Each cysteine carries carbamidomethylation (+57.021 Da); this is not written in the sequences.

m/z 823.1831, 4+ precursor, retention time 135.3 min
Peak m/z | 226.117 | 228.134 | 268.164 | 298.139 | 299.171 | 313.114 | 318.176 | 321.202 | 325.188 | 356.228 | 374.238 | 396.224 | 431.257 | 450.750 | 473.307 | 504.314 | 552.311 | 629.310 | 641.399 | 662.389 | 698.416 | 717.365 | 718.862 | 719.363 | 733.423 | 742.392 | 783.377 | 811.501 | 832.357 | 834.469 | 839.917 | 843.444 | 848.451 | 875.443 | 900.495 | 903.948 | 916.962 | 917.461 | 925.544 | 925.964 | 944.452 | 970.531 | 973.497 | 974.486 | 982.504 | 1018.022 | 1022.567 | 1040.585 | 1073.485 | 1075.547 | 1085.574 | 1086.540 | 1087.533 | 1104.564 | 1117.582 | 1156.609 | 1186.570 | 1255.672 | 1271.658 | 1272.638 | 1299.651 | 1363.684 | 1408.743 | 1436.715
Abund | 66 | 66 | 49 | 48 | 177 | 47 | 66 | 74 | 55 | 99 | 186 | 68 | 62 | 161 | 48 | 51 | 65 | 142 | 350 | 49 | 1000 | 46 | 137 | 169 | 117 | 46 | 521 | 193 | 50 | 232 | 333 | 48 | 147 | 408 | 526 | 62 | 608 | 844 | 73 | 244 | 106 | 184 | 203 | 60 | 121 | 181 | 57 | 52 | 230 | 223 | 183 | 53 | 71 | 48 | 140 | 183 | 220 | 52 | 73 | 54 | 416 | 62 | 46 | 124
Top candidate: STDRNEQIELLHELATIADTNNLGPAVQVK
Chance of being right: 0.99
Modified residues: none | Molecular formula: C140H233N41O50 | Monoisotopic mass: 3288.6950 Da | Mass error: +2.5 ppm | Intensity explained: 72% | Cleavages seen: 18 of 29 | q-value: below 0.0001 | Precursor neutral mass: 3288.703 Da | Residues whose order the peaks leave open: S1-I8, T20-N21, P25-A26, Q28-K30
Peaks accounted for: 374.24: y3; 473.31: y4; 641.40: y6; 321.20: y6^2+; 698.42: y7; 811.50: y8; 925.54: y9; 1255.67: y12; 944.45: b8; 1073.49: b9; 1186.57: b10; 1299.65: b11; 1436.72: b12; 718.86: b12^2+; 783.38: b13^2+; 839.92: b14^2+; 875.44: b15^2+; 925.96: b16^2+; 982.50: b17^2+; 1018.02: b18^2+; 1075.55: b19^2+; 717.37: b19^3+; 356.23: y3-H2O; 1022.57: y10-NH3; 916.96: b16-H2O^2+; 917.46: b16-NH3^2+; 973.50: b17-H2O^2+; 1271.66: a11; 226.12: internal GPA; 228.13: internal NL; 268.16: internal LGP; 299.17: internal AVQ; 325.19: internal GPAV; 396.22: internal PAVQ; 719.36: b12^2+ 13C

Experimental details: The material is from Mytilus edulis. Experimental condition: material: digestive gland mitochondria; extract: phosphoprotein enrichment; treatment: normoxic control. Protease for the digest: trypsin. Acquired on Q Exactive.